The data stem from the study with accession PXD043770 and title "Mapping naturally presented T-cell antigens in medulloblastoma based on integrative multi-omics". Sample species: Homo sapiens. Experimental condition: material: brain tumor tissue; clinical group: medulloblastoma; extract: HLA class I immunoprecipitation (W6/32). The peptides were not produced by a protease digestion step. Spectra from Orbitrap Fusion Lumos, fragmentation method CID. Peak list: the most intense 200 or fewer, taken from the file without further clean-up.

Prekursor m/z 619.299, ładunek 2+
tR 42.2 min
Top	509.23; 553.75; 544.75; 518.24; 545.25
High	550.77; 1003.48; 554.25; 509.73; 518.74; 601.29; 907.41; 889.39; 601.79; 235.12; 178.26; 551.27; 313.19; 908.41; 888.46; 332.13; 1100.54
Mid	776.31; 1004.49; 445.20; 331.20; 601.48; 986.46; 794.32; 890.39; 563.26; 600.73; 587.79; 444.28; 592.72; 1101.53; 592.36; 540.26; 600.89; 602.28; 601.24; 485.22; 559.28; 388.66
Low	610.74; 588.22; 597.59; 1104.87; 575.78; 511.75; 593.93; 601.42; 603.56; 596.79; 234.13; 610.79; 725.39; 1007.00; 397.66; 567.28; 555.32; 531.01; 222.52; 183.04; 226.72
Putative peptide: HPDYGSHIQAL (0.99)
Elemental formula: C55H80N16O17; Bond coverage: 8 of 10; Source protein: Catalase (CAT, P04040); Location: 486-496; Residues whose order the peaks leave open: G5-H7
Peak labels: 235.12 b2, 313.19 y3-H2O, 331.20 y3, 332.13 b3-H2O, 388.66 b7-H2O++, 397.66 b7++, 444.28 y4, 445.20 b8-H2O++, 509.23 b9-H2O++, 509.73 b9-H2O++ iso1, 518.24 b9++, 518.74 b9++ iso1, 544.75 b10-H2O++, 545.25 b10-H2O++ iso1, 550.77 y10++, 551.27 y10++ iso1, 553.75 b10++, 554.25 b10++ iso1, 610.79 precursor-NH3++, 725.39 y7, 776.31 b7-H2O, 794.32 b7, 888.46 y8, 889.39 b8-H2O, 890.39 b8-H2O iso1, 907.41 b8, 908.41 b8 iso1, 986.46 y9-NH3, 1003.48 y9, 1004.49 y9 iso1, 1100.54 y10, 1101.53 y10 iso1